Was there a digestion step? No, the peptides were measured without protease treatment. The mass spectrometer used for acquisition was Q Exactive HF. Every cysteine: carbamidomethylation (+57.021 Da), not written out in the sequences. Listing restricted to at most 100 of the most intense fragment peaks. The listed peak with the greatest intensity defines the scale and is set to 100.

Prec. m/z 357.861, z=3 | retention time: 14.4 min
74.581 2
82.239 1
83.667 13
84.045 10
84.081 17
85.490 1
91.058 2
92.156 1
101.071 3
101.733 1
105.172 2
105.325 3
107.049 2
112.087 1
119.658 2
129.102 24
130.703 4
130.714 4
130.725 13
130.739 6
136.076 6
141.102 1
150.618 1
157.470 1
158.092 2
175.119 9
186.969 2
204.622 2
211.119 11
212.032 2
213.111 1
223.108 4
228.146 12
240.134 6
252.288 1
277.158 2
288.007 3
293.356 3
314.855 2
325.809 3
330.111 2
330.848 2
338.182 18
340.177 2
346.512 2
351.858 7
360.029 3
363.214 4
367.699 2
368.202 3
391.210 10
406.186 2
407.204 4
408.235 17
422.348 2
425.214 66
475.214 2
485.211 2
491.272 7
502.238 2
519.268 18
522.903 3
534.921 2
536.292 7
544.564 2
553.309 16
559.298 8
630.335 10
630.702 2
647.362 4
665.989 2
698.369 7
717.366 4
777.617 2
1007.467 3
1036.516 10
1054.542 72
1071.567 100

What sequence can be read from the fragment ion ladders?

Neutral mass 1070.561 Da (precursor m/z 357.861, 3+).

y ions: C-terminus first, starting mass water plus a proton (19.018):
y1 175.119: +156.101 = R
y2 338.182: +163.063 = Y
y3 425.214: +87.032 = S
y4 553.309: +128.095 = K
Between the last y ion and the whole peptide (MH+): 518.26 = a gap that this step does not resolve

b ions read from the N-terminal end; the starting point is a proton (1.007):
b2 228.146: +227.139 = possibly A + R, or L/I + N, or Q + V (order not shown)
b3 391.210: +163.064 = Y
b4 519.268: +128.058 = Q
b5 647.362: +128.094 = K
The last b ion falls 406.20 short of MH+ minus water, which corresponds to a gap that this step does not resolve

Combined: (227.139 Da)YQKSYR. These steps give only the mass of each gap.

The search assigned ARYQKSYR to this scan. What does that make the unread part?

Gap 227.139 -> AR (227.138)
Total: 1070.562 Da calculated, 1070.561 Da from the precursor.

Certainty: 0.99
Ion assignments: 175.119 -> y1 +R, 338.182 -> y2 +Y, 425.214 -> y3 +S, 213.111 -> y3 2+, 553.309 -> y4 +K, 277.158 -> y4 2+, 228.146 -> b2 +AR, 391.210 -> b3 +Y, 519.268 -> b4 +Q, 647.362 -> b5 +K, 367.699 -> b6 2+ +S, 158.092 -> y1-NH3, 407.204 -> y3-H2O, 211.119 -> b2-NH3, 502.238 -> b4-NH3, 630.335 -> b5-NH3, 717.366 -> b6-NH3, 363.214 -> a3, 491.272 -> a4, 351.858 -> p-H2O 3+, 536.292 -> p 2+, 1071.567 -> p, 84.045 -> Imm-Q-NH3, 84.081 -> Imm-K-NH3, 101.071 -> Imm-Q, 112.087 -> Imm-R-NH3, 136.076 -> Imm-Y